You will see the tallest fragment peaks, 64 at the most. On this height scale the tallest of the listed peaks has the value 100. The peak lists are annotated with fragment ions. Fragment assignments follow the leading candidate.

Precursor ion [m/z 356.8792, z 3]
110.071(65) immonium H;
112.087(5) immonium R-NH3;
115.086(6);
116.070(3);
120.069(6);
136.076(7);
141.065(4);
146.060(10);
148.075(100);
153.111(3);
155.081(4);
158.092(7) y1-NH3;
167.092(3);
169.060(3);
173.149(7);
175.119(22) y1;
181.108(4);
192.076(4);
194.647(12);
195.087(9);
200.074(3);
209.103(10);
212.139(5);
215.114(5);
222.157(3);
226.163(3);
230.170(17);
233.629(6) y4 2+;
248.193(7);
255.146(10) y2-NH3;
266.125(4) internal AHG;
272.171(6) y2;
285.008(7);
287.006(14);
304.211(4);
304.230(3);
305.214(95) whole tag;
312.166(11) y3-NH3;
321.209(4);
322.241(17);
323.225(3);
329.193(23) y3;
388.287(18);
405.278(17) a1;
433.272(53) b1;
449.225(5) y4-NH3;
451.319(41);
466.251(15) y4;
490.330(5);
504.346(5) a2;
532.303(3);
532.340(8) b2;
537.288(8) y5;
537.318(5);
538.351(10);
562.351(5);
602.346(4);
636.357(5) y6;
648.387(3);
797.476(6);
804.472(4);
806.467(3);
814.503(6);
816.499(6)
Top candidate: [+304.2071]-QVAHGPR [very high, 99%]
Formula: C40[13C]7H78N14[15N]2O12
Share of listed intensity explained: 47%
Neutral mass: 1067.616 Da
Order not fixed by the main ion series: none

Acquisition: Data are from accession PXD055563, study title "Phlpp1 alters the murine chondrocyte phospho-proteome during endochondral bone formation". This one is from Mus musculus. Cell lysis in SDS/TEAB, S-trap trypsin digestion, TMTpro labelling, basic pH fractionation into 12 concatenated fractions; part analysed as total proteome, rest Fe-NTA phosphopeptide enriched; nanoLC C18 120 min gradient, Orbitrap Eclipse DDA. Sample conditions: material: chondrocytes; extract: total protein (unenriched); fraction: 09. The peptides result from digestion with trypsin.